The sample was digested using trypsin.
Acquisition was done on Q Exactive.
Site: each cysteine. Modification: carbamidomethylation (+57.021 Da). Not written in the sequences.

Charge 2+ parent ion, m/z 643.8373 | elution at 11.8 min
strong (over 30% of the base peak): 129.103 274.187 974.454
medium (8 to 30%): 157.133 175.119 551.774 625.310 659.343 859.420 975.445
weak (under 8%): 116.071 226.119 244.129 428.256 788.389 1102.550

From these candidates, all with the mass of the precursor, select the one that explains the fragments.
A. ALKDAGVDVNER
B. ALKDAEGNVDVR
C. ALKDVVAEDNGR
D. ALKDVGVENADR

(B)
Ion matches (b and y): 7 for A, 9 for B, 6 for C and 6 for D.

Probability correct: 99%
Ions assigned:
* 175.119 = y1
* 274.187 = y2
* 659.343 = y6
* 788.389 = y7
* 859.420 = y8
* 974.454 = y9
* 1102.550 = y10
* 551.774 = y10^2
* 428.256 = b4
* 157.133 = a2
* 244.129 = KD internal